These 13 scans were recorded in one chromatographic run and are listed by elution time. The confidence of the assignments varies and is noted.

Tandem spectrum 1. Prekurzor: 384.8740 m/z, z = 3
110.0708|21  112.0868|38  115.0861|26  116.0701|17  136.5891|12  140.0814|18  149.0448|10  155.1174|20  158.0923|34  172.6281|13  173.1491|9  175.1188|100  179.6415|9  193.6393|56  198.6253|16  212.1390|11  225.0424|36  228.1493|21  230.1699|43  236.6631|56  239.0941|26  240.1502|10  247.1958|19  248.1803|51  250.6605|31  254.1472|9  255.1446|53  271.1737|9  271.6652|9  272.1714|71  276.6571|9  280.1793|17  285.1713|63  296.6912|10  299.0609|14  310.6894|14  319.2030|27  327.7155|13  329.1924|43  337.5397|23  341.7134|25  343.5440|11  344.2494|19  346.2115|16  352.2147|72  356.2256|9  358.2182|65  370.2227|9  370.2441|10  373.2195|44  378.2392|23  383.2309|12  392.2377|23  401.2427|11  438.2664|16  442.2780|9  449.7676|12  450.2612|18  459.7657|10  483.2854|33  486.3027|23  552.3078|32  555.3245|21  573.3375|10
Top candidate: [+229.1629]-RNS[+79.9663]LTPR (99%)
Molecular formula: C42[13C]4H83N15[15N]O16P
Backbone bonds with an ion: 6 of 6
Labelled peaks:
112.0868 → imm R-NH3
136.5891 → y2++
158.0923 → y1-NH3
175.1188 → y1
193.6393 → b1++
230.1699 → cleaved tag
250.6605 → b2++
255.1446 → y2-NH3
272.1714 → y2
285.1713 → b3-H3PO4++
341.7134 → b4-H3PO4++
352.2147 → precursor-H3PO4+++
373.2195 → y3
392.2377 → b5-H3PO4++
483.2854 → b2-NH3
486.3027 → y4
555.3245 → y5-H3PO4

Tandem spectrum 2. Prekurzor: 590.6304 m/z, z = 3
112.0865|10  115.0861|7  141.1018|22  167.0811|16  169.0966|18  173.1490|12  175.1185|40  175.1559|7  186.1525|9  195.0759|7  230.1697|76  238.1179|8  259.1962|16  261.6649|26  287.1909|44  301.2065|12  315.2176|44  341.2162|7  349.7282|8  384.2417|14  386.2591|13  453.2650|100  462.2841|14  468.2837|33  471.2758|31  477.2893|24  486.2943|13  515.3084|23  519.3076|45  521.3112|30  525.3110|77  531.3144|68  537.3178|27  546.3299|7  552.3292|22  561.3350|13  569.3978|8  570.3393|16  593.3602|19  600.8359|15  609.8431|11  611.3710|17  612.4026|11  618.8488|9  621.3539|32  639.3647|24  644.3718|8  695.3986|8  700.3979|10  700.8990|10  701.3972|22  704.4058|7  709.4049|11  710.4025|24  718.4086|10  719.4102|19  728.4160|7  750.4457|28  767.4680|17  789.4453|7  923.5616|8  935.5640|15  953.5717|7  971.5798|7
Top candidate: [+229.1629]-GPS[+79.9663]PAPASS[+79.9663]PK[+229.1629]R (95%)
Molecular formula: C65[13C]8H124N18[15N]2O26P2
Backbone bonds with an ion: 4 of 11
Labelled peaks:
112.0865 → imm R-NH3
175.1185 → y1
230.1697 → cleaved tag
259.1962 → a1
287.1909 → b1
315.2176 → y3++
349.7282 → y4-H3PO4++
384.2417 → b2
453.2650 → b3-H3PO4
477.2893 → y7-H3PO4++
561.3350 → y9-H3PO4++
612.4026 → y3-NH3
621.3539 → b5-H3PO4
718.4086 → b6-H3PO4
789.4453 → b7-H3PO4
953.5717 → y7-H3PO4

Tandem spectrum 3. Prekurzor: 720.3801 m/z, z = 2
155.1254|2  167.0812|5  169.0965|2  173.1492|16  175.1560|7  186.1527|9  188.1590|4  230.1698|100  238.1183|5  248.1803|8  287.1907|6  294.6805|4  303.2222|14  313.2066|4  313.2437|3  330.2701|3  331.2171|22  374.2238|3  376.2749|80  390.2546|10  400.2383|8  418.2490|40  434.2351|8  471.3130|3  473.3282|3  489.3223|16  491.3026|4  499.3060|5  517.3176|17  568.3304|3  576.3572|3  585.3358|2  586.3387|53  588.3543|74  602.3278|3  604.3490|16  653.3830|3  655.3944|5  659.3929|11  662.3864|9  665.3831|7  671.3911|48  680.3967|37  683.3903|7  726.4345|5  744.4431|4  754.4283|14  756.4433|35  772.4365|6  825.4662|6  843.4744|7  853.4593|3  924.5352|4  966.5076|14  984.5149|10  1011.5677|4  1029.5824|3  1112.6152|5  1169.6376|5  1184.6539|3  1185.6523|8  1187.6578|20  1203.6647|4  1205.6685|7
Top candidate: [+229.1629]-TSVS[+79.9663]PAPDK[+229.1629] (99%)
Molecular formula: C54[13C]8H105N12[15N]2O22P
Backbone bonds with an ion: 8 of 8
Labelled peaks:
169.0965 → internal-PA
230.1698 → cleaved tag
303.2222 → a1
331.2171 → b1
376.2749 → y1
390.2546 → a2
400.2383 → b2-H2O
418.2490 → b2
489.3223 → a3
491.3026 → y2
499.3060 → b3-H2O
517.3176 → b3
586.3387 → b4-H3PO4
588.3543 → y3
659.3929 → y4
671.3911 → precursor-H3PO4++
683.3903 → b5-H3PO4
754.4283 → b6-H3PO4
756.4433 → y5
825.4662 → y6-H3PO4
924.5352 → y7-H3PO4
966.5076 → b8-H3PO4
1011.5677 → y8-H3PO4

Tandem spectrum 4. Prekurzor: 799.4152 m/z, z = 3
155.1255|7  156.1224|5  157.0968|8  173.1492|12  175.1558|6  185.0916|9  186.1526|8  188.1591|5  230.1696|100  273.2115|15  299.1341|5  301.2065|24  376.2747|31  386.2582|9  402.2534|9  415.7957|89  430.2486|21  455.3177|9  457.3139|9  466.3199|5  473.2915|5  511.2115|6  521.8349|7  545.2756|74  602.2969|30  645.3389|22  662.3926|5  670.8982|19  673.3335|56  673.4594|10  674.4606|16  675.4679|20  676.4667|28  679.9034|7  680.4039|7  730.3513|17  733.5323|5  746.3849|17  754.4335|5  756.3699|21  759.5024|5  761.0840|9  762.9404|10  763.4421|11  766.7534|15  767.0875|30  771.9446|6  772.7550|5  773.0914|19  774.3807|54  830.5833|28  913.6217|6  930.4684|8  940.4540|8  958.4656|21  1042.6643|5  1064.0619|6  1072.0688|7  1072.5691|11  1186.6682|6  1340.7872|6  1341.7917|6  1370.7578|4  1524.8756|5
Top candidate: [+229.1629]-AEDGATPSPSNET[+79.9663]PK[+229.1629]K[+229.1629] (98%)
Molecular formula: C91[13C]12H170N22[15N]3O37P
Backbone bonds with an ion: 10 of 15
Labelled peaks:
157.0968 → internal-PS-CO
185.0916 → internal-PS
230.1696 → cleaved tag
273.2115 → a1
299.1341 → internal-PSN
301.2065 → b1
376.2747 → y1
402.2534 → a2
415.7957 → y3++
430.2486 → b2
455.3177 → internal-PK[+229.1629]
457.3139 → y4-H3PO4++
521.8349 → y5-H3PO4++
545.2756 → b3
602.2969 → b4
645.3389 → a5
670.8982 → y8-H3PO4++
673.3335 → b5
733.5323 → y2
746.3849 → a6
756.3699 → b6-H2O
762.9404 → y10-H3PO4++
763.4421 → y10-H3PO4++ 13C
766.7534 → precursor-H3PO4+++
767.0875 → precursor-H3PO4+++ 13C
774.3807 → b6
830.5833 → y3
913.6217 → y4-H3PO4
930.4684 → a8
940.4540 → b8-H2O
958.4656 → b8
1042.6643 → y5-H3PO4
1340.7872 → y8-H3PO4
1341.7917 → y8-H3PO4 13C
1524.8756 → y10-H3PO4

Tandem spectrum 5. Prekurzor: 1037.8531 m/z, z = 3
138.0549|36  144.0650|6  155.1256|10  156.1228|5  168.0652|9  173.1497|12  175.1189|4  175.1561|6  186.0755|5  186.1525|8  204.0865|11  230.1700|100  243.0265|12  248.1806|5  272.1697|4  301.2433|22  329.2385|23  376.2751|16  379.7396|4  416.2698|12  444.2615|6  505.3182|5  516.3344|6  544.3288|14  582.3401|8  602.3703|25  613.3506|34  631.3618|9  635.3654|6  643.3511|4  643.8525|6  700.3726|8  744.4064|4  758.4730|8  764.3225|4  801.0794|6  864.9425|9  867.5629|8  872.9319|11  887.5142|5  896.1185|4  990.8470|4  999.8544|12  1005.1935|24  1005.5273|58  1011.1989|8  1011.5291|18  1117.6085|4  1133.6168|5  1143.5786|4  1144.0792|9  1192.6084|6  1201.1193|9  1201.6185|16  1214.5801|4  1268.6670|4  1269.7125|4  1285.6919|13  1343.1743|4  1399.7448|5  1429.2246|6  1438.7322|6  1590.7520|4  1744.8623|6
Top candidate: [+229.1629]-VSQSPS[+79.9663]K[+229.1629]DSEENPATEERPEK[+229.1629] (50%); [+229.1629]-VSQS[+79.9663]PSK[+229.1629]DSEENPATEERPEK[+229.1629] (45%)
Too few site-determining ions to place the modification firmly.
Labelled peaks, taking the likeliest candidate:
230.1700 → cleaved tag
301.2433 → a1
329.2385 → b1
376.2751 → y1
379.7396 → y4++
416.2698 → b2
444.2615 → y5++
505.3182 → y2
516.3344 → a3
544.3288 → b3
602.3703 → y3
613.3506 → b4-H2O
631.3618 → b4
635.3654 → b8-H3PO4++
643.3511 → y9++
643.8525 → y9++ 13C
700.3726 → y10++
758.4730 → y4
864.9425 → b12-H3PO4++
872.9319 → y13++
887.5142 → y5
1005.1935 → precursor-H3PO4+++
1005.5273 → precursor-H3PO4+++ 13C
1117.6085 → y7
1143.5786 → y16-H3PO4++
1144.0792 → y16-H3PO4++ 13C
1268.6670 → y9-NH3
1269.7125 → b8-H3PO4
1285.6919 → y9
1343.1743 → y20-H3PO4++
1399.7448 → y10
1744.8623 → y13

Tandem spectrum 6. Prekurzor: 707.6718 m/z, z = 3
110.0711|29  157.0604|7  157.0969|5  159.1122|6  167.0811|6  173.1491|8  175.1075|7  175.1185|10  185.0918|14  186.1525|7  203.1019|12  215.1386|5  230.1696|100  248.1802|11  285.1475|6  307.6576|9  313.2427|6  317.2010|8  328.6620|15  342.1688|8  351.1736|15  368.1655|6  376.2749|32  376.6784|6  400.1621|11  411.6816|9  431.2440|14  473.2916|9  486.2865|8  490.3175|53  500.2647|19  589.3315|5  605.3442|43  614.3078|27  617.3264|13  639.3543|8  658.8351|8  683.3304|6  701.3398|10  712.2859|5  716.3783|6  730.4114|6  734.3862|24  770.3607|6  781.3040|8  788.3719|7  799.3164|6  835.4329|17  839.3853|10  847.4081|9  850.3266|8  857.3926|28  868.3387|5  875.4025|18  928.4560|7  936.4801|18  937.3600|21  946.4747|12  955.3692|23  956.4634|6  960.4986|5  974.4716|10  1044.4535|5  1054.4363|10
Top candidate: [+229.1629]-SNS[+79.9663]NSSSVITTEDNK[+229.1629] (90%)
Molecular formula: C77[13C]8H144N21[15N]2O37P
Backbone bonds with an ion: 10 of 14
Labelled peaks:
175.1075 → internal-TT-CO
185.0918 → internal-TT-H2O
203.1019 → internal-TT
215.1386 → internal-IT
230.1696 → cleaved tag
317.2010 → b1
376.2749 → y1
431.2440 → b2
473.2916 → y2-NH3
490.3175 → y2
500.2647 → b3-H3PO4
605.3442 → y3
614.3078 → b4-H3PO4
701.3398 → b5-H3PO4
712.2859 → b4
716.3783 → y4-H2O
734.3862 → y4
781.3040 → b5-H2O
788.3719 → b6-H3PO4
799.3164 → b5
835.4329 → y5
868.3387 → b6-H2O
875.4025 → b7-H3PO4
936.4801 → y6
955.3692 → b7-H2O
974.4716 → b8-H3PO4
1054.4363 → b8-H2O

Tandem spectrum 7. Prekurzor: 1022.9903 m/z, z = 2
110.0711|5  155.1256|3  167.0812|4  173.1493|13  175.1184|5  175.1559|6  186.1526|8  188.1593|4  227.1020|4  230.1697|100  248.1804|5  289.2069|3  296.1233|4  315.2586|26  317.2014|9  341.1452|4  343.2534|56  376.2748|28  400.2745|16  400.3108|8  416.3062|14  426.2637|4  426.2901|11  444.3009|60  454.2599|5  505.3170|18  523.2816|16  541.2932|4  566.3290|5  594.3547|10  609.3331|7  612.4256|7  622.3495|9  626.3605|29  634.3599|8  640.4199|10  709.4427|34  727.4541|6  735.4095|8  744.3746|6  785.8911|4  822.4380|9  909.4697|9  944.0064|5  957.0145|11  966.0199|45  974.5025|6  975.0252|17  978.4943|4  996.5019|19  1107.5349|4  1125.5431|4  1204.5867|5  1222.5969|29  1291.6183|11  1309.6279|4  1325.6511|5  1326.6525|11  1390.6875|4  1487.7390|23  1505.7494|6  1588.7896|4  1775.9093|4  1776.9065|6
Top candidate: [+229.1629]-SHS[+79.9663]VPENMVEPPLSGR (90%)
Molecular formula: C81[13C]4H139N23[15N]O30PS
Backbone bonds with an ion: 5 of 15
Labelled peaks:
110.0711 → imm H
175.1184 → y1
230.1697 → cleaved tag
289.2069 → a1
317.2014 → b1
426.2637 → a2
454.2599 → b2
523.2816 → b3-H3PO4
609.3331 → y6-NH3
622.3495 → b4-H3PO4
626.3605 → y6
1325.6511 → y12

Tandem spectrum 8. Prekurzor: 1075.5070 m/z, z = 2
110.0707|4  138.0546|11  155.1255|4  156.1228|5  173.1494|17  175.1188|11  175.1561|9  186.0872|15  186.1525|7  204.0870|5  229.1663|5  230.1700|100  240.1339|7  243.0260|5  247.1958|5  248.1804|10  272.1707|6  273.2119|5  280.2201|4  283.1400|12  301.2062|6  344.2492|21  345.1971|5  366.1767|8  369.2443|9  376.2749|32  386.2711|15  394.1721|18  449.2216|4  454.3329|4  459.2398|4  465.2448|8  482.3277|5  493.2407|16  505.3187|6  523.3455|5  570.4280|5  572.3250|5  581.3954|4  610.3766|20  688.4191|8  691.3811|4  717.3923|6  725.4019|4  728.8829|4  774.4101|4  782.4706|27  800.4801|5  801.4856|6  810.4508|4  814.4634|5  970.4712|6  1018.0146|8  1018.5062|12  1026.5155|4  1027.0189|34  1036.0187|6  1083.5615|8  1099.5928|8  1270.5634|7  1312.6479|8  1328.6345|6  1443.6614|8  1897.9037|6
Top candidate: [+229.1629]-RIVS[+79.9663]DGEDEDDSFK[+229.1629] (99%)
Molecular formula: C82[13C]8H143N20[15N]2O36P
Backbone bonds with an ion: 6 of 13
Labelled peaks:
230.1700 → cleaved tag
376.2749 → y1
386.2711 → b1
482.3277 → b2-NH3
523.3455 → y2
570.4280 → a3
581.3954 → b3-NH3
610.3766 → y3
725.4019 → y4
782.4706 → b5-H3PO4
1026.5155 → precursor-H3PO4++
1083.5615 → b8-H3PO4
1270.5634 → y9

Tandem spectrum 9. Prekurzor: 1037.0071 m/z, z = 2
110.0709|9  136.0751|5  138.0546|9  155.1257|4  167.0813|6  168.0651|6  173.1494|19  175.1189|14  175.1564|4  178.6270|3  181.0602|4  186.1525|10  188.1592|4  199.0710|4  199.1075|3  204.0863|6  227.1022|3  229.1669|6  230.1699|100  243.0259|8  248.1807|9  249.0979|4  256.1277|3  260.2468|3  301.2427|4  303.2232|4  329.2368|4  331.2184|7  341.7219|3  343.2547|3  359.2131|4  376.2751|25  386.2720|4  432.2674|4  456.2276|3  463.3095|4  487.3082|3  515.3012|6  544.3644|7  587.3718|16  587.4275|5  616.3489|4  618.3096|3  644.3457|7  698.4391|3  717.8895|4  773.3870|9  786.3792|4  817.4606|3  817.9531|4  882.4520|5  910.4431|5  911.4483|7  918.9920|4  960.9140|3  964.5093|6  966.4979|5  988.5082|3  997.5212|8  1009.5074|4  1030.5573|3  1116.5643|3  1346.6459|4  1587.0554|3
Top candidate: [+229.1629]-VGEEEHVY[+79.9663]SFPNK[+229.1629] (70%); [+229.1629]-VGEEEHVYS[+79.9663]FPNK[+229.1629] (30%)
Too few site-determining ions to place the modification firmly.
Labelled peaks, taking the likeliest candidate:
110.0709 → imm H
136.0751 → imm Y
230.1699 → cleaved tag
301.2427 → a1
329.2368 → b1
376.2751 → y1
487.3082 → a3
515.3012 → b3
587.3718 → y3
616.3489 → a4
644.3457 → b4
773.3870 → b5
882.4520 → a6
910.4431 → b6
1009.5074 → b7

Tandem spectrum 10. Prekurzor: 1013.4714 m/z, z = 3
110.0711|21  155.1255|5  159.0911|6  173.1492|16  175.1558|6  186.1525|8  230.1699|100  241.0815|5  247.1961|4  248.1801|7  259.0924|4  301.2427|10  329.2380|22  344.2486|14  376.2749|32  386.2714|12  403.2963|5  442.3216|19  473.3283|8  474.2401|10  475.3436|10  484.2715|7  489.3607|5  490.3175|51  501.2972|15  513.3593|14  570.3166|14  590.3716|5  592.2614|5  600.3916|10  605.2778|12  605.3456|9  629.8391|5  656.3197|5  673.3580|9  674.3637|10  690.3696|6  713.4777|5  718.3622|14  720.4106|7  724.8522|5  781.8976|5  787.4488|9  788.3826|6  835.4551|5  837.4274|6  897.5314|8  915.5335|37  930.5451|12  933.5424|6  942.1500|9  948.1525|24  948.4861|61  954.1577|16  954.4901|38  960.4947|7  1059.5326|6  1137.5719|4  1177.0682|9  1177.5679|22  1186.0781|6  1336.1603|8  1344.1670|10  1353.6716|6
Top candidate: [+229.1629]-RDS[+79.9663]GVGSGLEAQESWERLS[+79.9663]DGGK[+229.1629] (60%); [+229.1629]-RDSGVGS[+79.9663]GLEAQESWERLS[+79.9663]DGGK[+229.1629] (30%)
Too few site-determining ions to place the modification firmly.
Labelled peaks, taking the likeliest candidate:
159.0911 → imm W
230.1699 → cleaved tag
376.2749 → y1
386.2714 → b1
484.2715 → b2-NH3
490.3175 → y3
501.2972 → b2
570.3166 → b3-H3PO4
605.3456 → y4
629.8391 → y9-H3PO4++
673.3580 → y10-H3PO4++
674.3637 → y5-H3PO4
787.4488 → y6-H3PO4
837.4274 → y13-H3PO4++

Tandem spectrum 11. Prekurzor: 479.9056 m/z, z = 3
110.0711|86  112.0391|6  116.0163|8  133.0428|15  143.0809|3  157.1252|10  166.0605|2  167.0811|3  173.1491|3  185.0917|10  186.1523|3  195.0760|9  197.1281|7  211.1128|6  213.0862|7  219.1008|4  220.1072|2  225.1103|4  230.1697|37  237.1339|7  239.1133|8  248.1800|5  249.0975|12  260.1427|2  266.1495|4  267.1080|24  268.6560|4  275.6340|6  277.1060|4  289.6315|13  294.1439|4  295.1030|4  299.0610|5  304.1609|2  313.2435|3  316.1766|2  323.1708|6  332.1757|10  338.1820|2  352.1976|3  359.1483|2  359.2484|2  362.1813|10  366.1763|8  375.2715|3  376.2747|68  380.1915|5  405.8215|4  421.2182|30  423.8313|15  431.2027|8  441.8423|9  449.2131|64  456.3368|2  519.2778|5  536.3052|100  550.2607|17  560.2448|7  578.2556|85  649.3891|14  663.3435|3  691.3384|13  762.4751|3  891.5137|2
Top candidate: [+42.0106]-S[+79.9663]TVHEILC[+57.0215]K[+229.1629] (80%); [+42.0106]-ST[+79.9663]VHEILC[+57.0215]K[+229.1629] (15%)
Too few site-determining ions to place the modification firmly.
Labelled peaks, taking the likeliest candidate:
110.0711 → imm H
133.0428 → imm C(cam)
213.0862 → b2-H3PO4
225.1103 → b4-H3PO4++
230.1697 → cleaved tag
237.1339 → internal-VH
239.1133 → internal-HE-CO
249.0975 → internal-HE-H2O
260.1427 → y2-NH3++
267.1080 → internal-HE
268.6560 → y2++
289.6315 → b5-H3PO4++
338.1820 → internal-TVH
359.2484 → y1-NH3
362.1813 → internal-HEI-H2O
366.1763 → internal-VHE
376.2747 → y1
380.1915 → internal-HEI
449.2131 → b4-H3PO4
519.2778 → y2-NH3
536.3052 → y2
578.2556 → b5-H3PO4
649.3891 → y3
691.3384 → b6-H3PO4
762.4751 → y4
891.5137 → y5

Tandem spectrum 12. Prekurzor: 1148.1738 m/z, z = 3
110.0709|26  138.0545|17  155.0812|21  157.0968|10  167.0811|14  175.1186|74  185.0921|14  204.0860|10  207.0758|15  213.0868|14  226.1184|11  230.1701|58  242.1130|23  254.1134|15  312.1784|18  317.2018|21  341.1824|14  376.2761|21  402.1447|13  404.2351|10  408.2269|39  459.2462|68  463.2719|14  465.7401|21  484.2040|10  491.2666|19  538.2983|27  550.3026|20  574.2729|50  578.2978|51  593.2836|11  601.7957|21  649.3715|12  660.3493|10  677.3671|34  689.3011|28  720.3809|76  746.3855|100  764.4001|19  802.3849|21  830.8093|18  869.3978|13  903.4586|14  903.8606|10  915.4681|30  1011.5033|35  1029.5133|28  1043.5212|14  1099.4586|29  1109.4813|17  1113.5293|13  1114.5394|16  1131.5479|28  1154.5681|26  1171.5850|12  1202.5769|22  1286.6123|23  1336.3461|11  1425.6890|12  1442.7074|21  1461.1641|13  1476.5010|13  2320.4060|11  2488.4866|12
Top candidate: [+229.1629]-SSSSVSPS[+79.9663]SNAPGSC[+57.0215]SPDGVDQQLLDDFHR (55%); [+229.1629]-SSSSVS[+79.9663]PSSNAPGSC[+57.0215]SPDGVDQQLLDDFHR (25%); [+229.1629]-SSSSVSPSS[+79.9663]NAPGSC[+57.0215]SPDGVDQQLLDDFHR (15%)
Too few site-determining ions to place the modification firmly.
Labelled peaks, taking the likeliest candidate:
110.0709 → imm H
155.0812 → internal-PG
157.0968 → internal-GV
167.0811 → internal-SP-H2O
175.1186 → y1
185.0921 → internal-SP
213.0868 → internal-PD
226.1184 → internal-APG
230.1701 → cleaved tag
242.1130 → internal-PGS
312.1784 → y2
317.2018 → b1
402.1447 → internal-PGSC[+57.0215]
404.2351 → b2
459.2462 → y3
463.2719 → a3
484.2040 → internal-PDGVD
491.2666 → b3
550.3026 → a4
574.2729 → y4
578.2978 → b4
649.3715 → a5
677.3671 → b5
689.3011 → y5
746.3855 → b6-H2O
764.4001 → b6
802.3849 → y6
915.4681 → y7
1043.5212 → y8
1131.5479 → b10-H3PO4
1154.5681 → y9-NH3
1171.5850 → y9
1202.5769 → b11-H3PO4
1286.6123 → y10
1442.7074 → y12

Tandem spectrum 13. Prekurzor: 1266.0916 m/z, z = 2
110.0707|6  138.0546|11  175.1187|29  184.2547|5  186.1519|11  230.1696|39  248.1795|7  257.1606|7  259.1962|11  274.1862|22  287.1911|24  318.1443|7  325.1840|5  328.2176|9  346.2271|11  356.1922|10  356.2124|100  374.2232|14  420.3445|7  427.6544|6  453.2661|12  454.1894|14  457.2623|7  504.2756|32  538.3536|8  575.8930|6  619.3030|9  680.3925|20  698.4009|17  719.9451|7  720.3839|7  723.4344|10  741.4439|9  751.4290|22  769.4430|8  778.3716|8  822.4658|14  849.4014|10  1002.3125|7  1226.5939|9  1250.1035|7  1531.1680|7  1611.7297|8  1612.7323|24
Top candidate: [+229.1629]-GS[+79.9663]PLNAAPYGIESMSQDTEVR (99%)
Molecular formula: C101[13C]4H169N27[15N]O40PS
Backbone bonds with an ion: 9 of 20
Labelled peaks:
175.1187 → y1
230.1696 → cleaved tag
257.1606 → y2-NH3
259.1962 → a1
274.1862 → y2
287.1911 → b1
318.1443 → internal-PYG
325.1840 → internal-PLN
356.2124 → b2-H3PO4
453.2661 → b3-H3PO4
454.1894 → b2
504.2756 → y4
619.3030 → y5
680.3925 → b5-H3PO4
751.4290 → b6-H3PO4
778.3716 → b5
822.4658 → b7-H3PO4
849.4014 → b6
1611.7297 → y14

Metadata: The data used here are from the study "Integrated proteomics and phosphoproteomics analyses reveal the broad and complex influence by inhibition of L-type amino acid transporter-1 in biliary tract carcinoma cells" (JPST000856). The origin of the sample is Homo sapiens. Experimental condition: strain: HuCCT1; material: biliary tract cancer cells; extract: IMAC phosphopeptide enrichment. Digestion enzyme: trypsin. Analysis was carried out on Q Exactive.